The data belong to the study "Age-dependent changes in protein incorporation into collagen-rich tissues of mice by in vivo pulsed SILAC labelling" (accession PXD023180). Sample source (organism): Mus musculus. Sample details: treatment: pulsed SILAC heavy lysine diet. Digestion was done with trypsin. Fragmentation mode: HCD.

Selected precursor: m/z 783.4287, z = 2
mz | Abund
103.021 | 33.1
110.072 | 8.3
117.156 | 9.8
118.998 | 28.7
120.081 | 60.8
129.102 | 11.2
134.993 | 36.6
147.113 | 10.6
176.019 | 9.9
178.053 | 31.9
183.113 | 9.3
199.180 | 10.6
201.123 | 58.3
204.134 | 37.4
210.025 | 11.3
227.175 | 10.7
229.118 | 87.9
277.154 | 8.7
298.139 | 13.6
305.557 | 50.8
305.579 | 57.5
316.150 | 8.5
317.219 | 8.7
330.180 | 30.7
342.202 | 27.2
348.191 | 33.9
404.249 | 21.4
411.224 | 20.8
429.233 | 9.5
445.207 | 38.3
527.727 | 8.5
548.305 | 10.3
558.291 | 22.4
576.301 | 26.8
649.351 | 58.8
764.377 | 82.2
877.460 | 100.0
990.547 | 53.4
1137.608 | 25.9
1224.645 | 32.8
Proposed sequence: IDLSFLIDGSTSIGK
P(correct): 0.99
Modified residues: none
Monoisotopic mass: 1564.8348 Da
Precursor error: +5.1 ppm
Matched intensity: 72%
Bond coverage: 11 of 14
Protein match: Vitrin (Vit, Q8VHI5)
Species: Mus musculus
Observed mass: 1564.843 Da
Fragment assignments: [(147.113, "y1"), (204.134, "y2"), (317.219, "y3"), (404.249, "y4"), (649.351, "y7"), (764.377, "y8"), (877.460, "y9"), (990.547, "y10"), (1137.608, "y11"), (1224.645, "y12"), (229.118, "b2"), (342.202, "b3"), (429.233, "b4"), (576.301, "b5"), (129.102, "y1-18"), (411.224, "b4-18"), (558.291, "b5-18"), (201.123, "a2"), (548.305, "a5"), (199.180, "internal LI-28"), (227.175, "internal LI"), (298.139, "internal DLS-18"), (316.150, "internal DLS"), (330.180, "internal LSF-18"), (348.191, "internal LSF"), (120.081, "Imm-F")]